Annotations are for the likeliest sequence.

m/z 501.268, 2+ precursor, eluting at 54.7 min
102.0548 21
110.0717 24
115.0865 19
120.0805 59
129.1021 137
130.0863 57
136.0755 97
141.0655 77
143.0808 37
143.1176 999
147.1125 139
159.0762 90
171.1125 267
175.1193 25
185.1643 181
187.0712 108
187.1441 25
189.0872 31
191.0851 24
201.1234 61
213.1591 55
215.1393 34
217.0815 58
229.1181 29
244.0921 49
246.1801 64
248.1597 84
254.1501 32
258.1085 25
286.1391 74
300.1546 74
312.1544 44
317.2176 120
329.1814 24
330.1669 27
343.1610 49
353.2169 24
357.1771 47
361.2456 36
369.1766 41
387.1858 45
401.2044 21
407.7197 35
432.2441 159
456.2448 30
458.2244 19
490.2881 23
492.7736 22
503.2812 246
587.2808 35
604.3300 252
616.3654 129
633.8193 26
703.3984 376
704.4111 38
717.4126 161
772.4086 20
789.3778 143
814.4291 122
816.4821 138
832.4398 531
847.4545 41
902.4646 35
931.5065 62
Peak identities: 120.0805 (F immonium), 129.1021 (y1-H2O), 130.0863 (y1-NH3), 136.0755 (Y immonium), 147.1125 (y1), 185.1643 (a2), 213.1591 (b2), 353.2169 (b4-H2O), 789.3778 (y7), 902.4646 (y8)
ID: VLGTYSFSK (probable, 90%)
Explained intensity: 15%; Backbone bonds with an ion: 3 of 8; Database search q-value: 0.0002; Measured neutral mass: 1000.521 Da
Likely co-fragmented peptide: ADIVNEITK (2+), giving 187.0712 (b2), 248.1597 (y2), 300.1546 (b3), 361.2456 (y3), 490.2881 (y4), 604.3300 (y5), 703.3984 (y6), 816.4821 (y7), 931.5065 (y8)

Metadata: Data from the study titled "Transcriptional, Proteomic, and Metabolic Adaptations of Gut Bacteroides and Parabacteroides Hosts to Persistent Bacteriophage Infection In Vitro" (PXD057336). Digestion of the proteins employed trypsin. Recorded with HCD fragmentation (instrument: Orbitrap Exploris 480).